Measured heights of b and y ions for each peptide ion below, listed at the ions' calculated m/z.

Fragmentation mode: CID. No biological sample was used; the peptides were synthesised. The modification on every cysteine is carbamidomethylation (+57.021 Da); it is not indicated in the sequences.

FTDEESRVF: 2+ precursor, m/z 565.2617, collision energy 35
166.09 50 (y1)
249.12 242 (b2)
265.15 105 (y2)
319.17 2 (y5 2+)
364.15 76 (b3)
383.69 2 (y6 2+)
421.26 130 (y3)
482.72 436 (b8 2+)
491.73 54 (y8 2+)
493.19 120 (b4)
508.29 408 (y4)
622.24 106 (b5)
637.33 360 (y5)
709.27 28 (b6)
766.37 248 (y6)
865.37 337 (b7)
881.40 1000 (y7)
964.44 417 (b8)
982.45 97 (y8)

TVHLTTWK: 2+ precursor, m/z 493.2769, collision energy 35
147.11 6 (y1)
201.12 27 (b2)
268.15 1 (y4 2+)
327.18 1 (b6 2+)
333.19 13 (y2)
338.18 85 (b3)
393.22 1000 (y6 2+)
420.22 1 (b7 2+)
434.24 24 (y3)
442.75 33 (y7 2+)
451.27 33 (b4)
535.29 74 (y4)
552.31 11 (b5)
648.37 141 (y5)
653.36 6 (b6)
785.43 217 (y6)
839.44 14 (b7)
884.50 1 (y7)

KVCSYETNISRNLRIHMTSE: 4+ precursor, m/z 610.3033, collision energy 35
228.17 16 (b2)
235.09 209 (y2)
238.12 2 (b4 2+)
329.51 4 (y8 3+)
336.14 45 (y3)
359.17 8 (y6 2+)
367.52 3 (y9 3+)
384.17 7 (b6 2+)
388.20 19 (b3)
434.70 12 (b7 2+)
437.22 8 (y7 2+)
446.89 9 (b11 3+)
448.57 11 (y11 3+)
467.18 52 (y4)
475.23 22 (b4)
486.26 18 (y12 3+)
493.76 39 (y8 2+)
524.28 27 (y13 3+)
550.78 19 (y9 2+)
574.63 101 (b14 3+)
591.78 18 (b10 2+)
604.24 4 (y5)
612.32 4 (b15 3+)
638.30 41 (b5)
655.33 33 (y16 3+)
669.83 37 (b11 2+)
672.35 64 (y11 2+)
684.34 77 (y17 3+)
701.69 368 (b17 3+)
726.85 181 (b12 2+)
728.89 48 (y12 2+)
737.68 281 (y18 3+)
764.38 1000 (b19 3+)
767.34 144 (b6)
770.70 440 (y19 3+)
783.39 29 (b13 2+)
785.91 69 (y13 2+)
836.43 121 (y14 2+)
861.44 12 (b14 2+)
868.39 10 (b7)
873.42 57 (y7)
900.95 41 (y15 2+)
982.43 59 (b8)
982.49 59 (y16 2+)
986.51 36 (y8)
986.51 36 (b16 2+)
1026.00 110 (y17 2+)
1052.03 3 (b17 2+)
1095.51 3 (b9)
1100.55 1 (y9)
1102.56 1 (b18 2+)
1106.02 15 (y18 2+)
1182.55 1 (b10)
1338.65 1 (b11)
1565.77 1 (b13)